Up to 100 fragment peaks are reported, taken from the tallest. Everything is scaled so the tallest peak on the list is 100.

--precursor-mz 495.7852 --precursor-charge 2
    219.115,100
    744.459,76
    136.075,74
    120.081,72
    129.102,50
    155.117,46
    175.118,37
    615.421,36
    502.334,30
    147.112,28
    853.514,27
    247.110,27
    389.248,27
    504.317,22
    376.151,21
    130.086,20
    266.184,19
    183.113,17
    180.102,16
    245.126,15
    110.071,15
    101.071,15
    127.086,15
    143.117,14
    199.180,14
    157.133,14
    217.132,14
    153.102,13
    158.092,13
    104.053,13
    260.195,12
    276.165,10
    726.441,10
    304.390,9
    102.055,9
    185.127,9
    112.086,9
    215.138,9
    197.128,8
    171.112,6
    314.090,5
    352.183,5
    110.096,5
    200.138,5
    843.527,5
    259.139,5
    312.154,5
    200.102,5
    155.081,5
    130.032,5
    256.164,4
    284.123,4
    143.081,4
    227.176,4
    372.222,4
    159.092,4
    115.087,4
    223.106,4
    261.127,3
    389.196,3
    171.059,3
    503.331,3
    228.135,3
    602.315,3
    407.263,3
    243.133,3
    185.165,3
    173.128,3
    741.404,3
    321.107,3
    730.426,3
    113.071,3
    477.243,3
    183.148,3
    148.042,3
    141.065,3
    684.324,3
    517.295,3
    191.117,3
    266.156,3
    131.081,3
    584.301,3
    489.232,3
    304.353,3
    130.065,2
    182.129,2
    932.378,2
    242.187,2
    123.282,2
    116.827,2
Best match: M(+15.99)VELILTR, firm, 99%
Mods: oxidation on M1
Share of listed intensity explained: 40%
Bond coverage: 7 of 7
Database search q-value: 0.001
Annotation:
* 102.055 = imm. E
* 104.053 = imm. M
* 112.086 = imm. R-NH3
* 158.092 = y1-NH3+
* 175.118 = y1+
* 183.113 = b2-CH4SO+
* 219.115 = a2+
* 247.110 = b2+
* 259.139 = y2-NH3+
* 276.165 = y2+
* 312.154 = b3-CH4SO+
* 372.222 = y3-NH3+
* 376.151 = b3+
* 389.248 = y3+
* 489.232 = b4+
* 502.334 = y4+
* 584.301 = b5-H2O+
* 602.315 = b5+
* 615.421 = y5+
* 726.441 = y6-H2O+
* 744.459 = y6+
* 843.527 = y7+

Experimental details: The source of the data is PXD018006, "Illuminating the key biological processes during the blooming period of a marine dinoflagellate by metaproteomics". Sample origin: Prorocentrum donghaiense. The proteins had been digested by trypsin. The mass spectrometer used was Q Exactive HF, with HCD as the fragmentation method.